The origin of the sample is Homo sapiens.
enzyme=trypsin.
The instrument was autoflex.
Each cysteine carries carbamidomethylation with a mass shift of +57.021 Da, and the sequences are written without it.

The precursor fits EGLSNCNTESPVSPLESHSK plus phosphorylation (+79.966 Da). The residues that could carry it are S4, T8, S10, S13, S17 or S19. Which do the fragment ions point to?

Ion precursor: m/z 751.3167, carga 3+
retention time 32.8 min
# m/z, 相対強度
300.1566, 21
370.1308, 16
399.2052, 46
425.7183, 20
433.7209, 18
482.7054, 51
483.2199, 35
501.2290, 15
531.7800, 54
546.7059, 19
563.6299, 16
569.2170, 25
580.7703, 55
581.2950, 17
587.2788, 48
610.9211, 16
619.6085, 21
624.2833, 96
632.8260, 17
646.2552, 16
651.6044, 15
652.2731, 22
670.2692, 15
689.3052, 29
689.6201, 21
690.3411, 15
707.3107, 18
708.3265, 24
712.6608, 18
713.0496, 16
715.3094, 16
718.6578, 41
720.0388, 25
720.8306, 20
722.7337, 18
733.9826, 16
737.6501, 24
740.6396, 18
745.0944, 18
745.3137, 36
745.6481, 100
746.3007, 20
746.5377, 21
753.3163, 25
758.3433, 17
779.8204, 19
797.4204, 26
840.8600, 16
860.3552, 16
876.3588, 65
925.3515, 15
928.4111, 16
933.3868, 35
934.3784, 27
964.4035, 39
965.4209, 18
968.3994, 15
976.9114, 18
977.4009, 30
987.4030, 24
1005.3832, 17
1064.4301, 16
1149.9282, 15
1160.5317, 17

S13 is the modified position, so the peptide reads EGLSNCNTESPVS(ph)PLESHSK. Ion evidence (y8++ at 482.7054, y10++ at 580.7703 and y8 at 964.4035) fits S13, not S10. Checked against y7++ at 399.2052, y5 at 587.2788 and y7 at 797.4204: S13 fits, no fit for S17. Placement on S13 fits y8++ at 482.7054, y10++ at 580.7703 and y11++ at 624.2833; placement on T8 does not.

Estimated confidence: 98%
Matched peaks:
prec-NH3+++: 745.6481
y11++: 624.2833
b8: 876.3588
y10++: 580.7703
y10-H3PO4++: 531.7800
y8++: 482.7054
y5: 587.2788
y7++: 399.2052
prec-H3PO4+++: 718.6578
y8: 964.4035
prec-H2O+++: 745.3137
y16++: 933.3868
b5-H2O: 483.2199
a9: 977.4009
y7: 797.4204
b9-H2O: 987.4030
b3: 300.1566
y8-H3PO4++: 433.7209
y17++: 976.9114
y10: 1160.5317
b9: 1005.3832
y17+++: 651.6044
y13-H3PO4++: 690.3411
y17-NH3++: 968.3994
b5: 501.2290